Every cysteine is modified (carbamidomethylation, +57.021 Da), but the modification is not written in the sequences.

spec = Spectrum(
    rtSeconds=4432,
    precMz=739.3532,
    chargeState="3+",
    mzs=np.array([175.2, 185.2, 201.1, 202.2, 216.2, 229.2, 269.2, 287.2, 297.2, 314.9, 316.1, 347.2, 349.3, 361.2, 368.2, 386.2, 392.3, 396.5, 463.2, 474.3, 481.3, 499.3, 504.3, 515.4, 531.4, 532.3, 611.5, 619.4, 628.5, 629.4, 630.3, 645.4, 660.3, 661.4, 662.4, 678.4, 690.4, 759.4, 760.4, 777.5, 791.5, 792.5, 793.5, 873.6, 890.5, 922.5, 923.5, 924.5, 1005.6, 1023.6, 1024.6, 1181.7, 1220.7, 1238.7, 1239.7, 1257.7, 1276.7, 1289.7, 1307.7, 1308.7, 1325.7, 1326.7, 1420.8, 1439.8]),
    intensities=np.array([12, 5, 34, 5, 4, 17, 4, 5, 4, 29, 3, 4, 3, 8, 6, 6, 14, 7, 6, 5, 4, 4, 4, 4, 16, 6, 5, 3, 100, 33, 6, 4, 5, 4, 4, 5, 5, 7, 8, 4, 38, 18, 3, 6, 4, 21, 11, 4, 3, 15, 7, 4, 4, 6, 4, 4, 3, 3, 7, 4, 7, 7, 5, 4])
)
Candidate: DLYANTVLSGGTTMYPGIADR as its M+1 isotope, probability 0.70
Measured neutral mass: 2215.038 Da (M+1 peak)
Peak annotations: 175.2 = y1 | 201.1 = a2 | 229.2 = b2 | 314.9 = y6^2 | 361.2 = y3 | 392.3 = b3 | 396.5 = y7^2 | 463.2 = b4 | 474.3 = y4 | 531.4 = y5 | 532.3 = y5 iso1 | 628.5 = y6 | 629.4 = y6 iso1 | 660.3 = b6-H2O | 678.4 = b6 | 759.4 = b7-H2O | 777.5 = b7 | 791.5 = y7 | 792.5 = y7 iso1 | 873.6 = b8-NH3 | 890.5 = b8 | 922.5 = y8 | 923.5 = y8 iso1 | 1005.6 = y9-H2O | 1023.6 = y9 | 1024.6 = y9 iso1 | 1181.7 = y11 | 1238.7 = y12 | 1239.7 = y12 iso1 | 1276.7 = b13-NH3 | 1307.7 = y13-H2O | 1325.7 = y13 | 1326.7 = y13 iso1

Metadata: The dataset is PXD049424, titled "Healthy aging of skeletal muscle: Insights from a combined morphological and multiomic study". The sample under study is from Homo sapiens. Recorded for this sample: material: skeletal muscle biopsy; clinical group: healthy (no neuromuscular disorder); extract: whole tissue protein lysate, tryptic digest. Proteins were subjected to digestion with trypsin. The peptide ions were fragmented by HCD; the mass spectrometer was Orbitrap Fusion Lumos. Fragment m/z values are accurate only to about 0.5.